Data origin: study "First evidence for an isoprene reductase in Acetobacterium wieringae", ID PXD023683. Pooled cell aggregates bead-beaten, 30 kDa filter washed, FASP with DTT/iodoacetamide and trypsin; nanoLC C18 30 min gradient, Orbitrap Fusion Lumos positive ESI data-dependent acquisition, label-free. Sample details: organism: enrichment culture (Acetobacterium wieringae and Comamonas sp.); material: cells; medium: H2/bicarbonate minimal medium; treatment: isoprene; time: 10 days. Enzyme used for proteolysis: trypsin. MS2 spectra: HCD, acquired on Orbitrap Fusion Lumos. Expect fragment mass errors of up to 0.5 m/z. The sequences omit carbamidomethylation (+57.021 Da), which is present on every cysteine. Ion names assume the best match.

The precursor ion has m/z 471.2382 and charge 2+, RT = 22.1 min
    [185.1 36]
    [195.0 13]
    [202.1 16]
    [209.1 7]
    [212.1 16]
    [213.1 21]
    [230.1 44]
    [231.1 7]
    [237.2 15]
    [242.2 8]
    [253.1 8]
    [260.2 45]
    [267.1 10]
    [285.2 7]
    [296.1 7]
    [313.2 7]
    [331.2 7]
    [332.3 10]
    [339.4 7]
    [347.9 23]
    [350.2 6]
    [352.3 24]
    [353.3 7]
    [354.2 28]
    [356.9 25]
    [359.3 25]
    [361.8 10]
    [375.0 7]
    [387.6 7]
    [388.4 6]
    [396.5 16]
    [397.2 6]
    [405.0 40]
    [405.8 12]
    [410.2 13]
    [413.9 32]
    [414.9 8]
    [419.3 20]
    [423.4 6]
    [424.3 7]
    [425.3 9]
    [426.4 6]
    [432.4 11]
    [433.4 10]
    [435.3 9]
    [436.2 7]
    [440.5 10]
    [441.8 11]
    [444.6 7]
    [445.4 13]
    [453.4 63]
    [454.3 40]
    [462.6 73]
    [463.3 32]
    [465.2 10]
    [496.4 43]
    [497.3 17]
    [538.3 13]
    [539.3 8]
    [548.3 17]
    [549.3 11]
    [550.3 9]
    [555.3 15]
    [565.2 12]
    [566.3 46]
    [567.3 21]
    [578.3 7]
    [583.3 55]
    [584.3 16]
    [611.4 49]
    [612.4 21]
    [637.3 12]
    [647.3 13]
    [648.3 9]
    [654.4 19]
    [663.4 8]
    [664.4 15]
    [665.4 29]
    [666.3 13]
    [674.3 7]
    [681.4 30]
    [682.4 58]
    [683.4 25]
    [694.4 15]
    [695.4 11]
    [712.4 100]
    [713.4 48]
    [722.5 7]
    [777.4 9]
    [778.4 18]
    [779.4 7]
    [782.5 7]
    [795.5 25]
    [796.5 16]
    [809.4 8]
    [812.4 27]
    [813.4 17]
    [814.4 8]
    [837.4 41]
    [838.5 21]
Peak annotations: 712.4 (y6) | 462.6 (p-18^2) | 682.4 (b6) | 583.3 (b5) | 611.4 (y5) | 713.4 (y6 isotope) | 260.2 (y2) | 230.1 (b2) | 496.4 (y4) | 413.9 (y7^2) | 359.3 (y3) | 356.9 (y6^2) | 683.4 (b6 isotope) | 795.5 (b7) | 612.4 (y5 isotope) | 213.1 (b2-17) | 778.4 (b7-17) | 497.3 (y4 isotope) | 202.1 (a2) | 584.3 (b5 isotope) | 212.1 (b2-18) | 796.5 (b7 isotope) | 694.4 (y6-18) | 664.4 (b6-18) | 565.2 (b5-18) | 777.4 (b7-18) | 242.2 (y2-18) | 809.4 (y7-17) | 331.2 (b3) | 779.4 (b7-17 isotope) | 313.2 (b3-18)
Sequence: DNTDHVLK (99%)
Calculated mass: 940.4614 Da
Mass error: +0.5 ppm
Bond coverage: 7 of 7
Order not shown by the fragments: none